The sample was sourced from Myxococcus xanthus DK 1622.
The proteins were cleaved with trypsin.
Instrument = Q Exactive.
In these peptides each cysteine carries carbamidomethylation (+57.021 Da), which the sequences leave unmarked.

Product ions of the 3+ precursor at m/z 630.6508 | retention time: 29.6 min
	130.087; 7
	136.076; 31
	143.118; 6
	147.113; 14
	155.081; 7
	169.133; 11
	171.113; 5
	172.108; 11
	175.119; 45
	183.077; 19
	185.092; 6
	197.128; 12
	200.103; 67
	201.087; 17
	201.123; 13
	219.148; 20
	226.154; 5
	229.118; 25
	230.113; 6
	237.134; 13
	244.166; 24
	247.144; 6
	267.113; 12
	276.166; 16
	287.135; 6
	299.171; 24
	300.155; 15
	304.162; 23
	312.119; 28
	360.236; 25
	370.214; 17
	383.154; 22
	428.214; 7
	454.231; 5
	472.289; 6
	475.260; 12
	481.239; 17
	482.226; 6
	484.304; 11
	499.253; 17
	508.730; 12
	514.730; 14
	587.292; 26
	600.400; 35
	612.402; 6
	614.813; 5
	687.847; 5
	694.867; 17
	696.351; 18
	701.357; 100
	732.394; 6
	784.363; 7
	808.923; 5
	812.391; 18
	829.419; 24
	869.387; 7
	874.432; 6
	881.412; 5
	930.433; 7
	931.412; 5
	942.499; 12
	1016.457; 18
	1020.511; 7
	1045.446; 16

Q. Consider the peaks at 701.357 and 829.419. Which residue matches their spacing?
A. Observed difference: 128.062. Matching residue: glutamine (Q). Residue mass: 128.059.

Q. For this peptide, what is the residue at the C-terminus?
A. The residue is arginine (R).

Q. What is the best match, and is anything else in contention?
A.
1. QAEAVYGTQLQPEDGKR, 99%

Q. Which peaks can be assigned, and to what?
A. 136.08: imm. Y; 143.12: int AV-CO; 171.11: int AV; 172.11: a2; 175.12: y1; 183.08: b2-NH3; 200.10: b2; 201.09: int AE; 230.11: int TQ; 287.14: int GTQ; 300.16: int EAV; 312.12: b3-NH3; 360.24: y3; 383.15: b4-NH3; 475.26: y4; 481.24: b5-H2O; 482.23: b5-NH3; 499.25: b5; 614.81: y11²⁺; 696.35: y12²⁺; 701.36: y6; 812.39: y7-NH3; 829.42: y7; 930.43: b9-H2O; 931.41: b9-NH3; 942.50: y8